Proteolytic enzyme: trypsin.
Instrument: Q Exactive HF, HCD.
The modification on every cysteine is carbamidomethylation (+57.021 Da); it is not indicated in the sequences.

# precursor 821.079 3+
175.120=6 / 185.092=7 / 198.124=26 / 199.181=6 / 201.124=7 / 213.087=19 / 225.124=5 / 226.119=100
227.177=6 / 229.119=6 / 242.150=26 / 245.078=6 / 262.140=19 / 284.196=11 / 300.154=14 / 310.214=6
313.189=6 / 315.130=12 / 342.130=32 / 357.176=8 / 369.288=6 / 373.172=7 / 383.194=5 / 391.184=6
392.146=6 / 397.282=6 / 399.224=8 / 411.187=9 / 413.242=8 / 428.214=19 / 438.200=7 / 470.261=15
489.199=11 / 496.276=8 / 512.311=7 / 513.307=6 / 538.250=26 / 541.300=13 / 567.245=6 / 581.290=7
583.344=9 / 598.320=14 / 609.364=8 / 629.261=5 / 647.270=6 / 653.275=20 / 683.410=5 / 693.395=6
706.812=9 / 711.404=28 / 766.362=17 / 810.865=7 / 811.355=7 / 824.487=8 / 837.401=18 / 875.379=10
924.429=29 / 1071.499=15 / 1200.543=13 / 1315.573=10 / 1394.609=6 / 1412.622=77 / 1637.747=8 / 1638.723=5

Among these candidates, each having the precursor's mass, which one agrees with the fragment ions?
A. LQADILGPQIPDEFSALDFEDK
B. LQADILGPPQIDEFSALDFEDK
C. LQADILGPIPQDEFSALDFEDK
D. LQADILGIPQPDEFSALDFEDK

D

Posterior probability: 0.98
Labelled peaks: internal-PQ at 226.119, y12+ at 1412.622, internal-PDE at 342.130, y8+ at 924.429, b7+ at 711.404, internal-PQ-CO at 198.124, y4+ at 538.250, b2+ at 242.150, y5+ at 653.275, y2+ at 262.140, b4+ at 428.214, internal-PD at 213.087, y7+ at 837.401, y6+ at 766.362, y9+ at 1071.499, internal-ADI at 300.154, y10+ at 1200.543, b5+ at 541.300, internal-QAD at 315.130, internal-PDEF at 489.199, internal-ILG at 284.196, y11+ at 1315.573, y12++ at 706.812, b4-NH3+ at 411.187, b8+ at 824.487, internal-ADIL at 413.242, internal-DILG at 399.224, y14+ at 1637.747, y3-H2O+ at 373.172, y14-NH3++ at 810.865, internal-PQPD at 438.200, internal-PD-CO at 185.092, internal-DI-CO at 201.124, a5+ at 513.307, internal-IL at 227.177, internal-IL-CO at 199.181, y12-H2O+ at 1394.609, internal-DE at 245.078, internal-ILGI at 397.282, internal-PQPDE at 567.245, b7-H2O+ at 693.395, internal-DI at 229.119, internal-DEF at 392.146, y3+ at 391.184, b3+ at 313.189, internal-PDEFSA at 647.270, a7+ at 683.410, b2-NH3+ at 225.124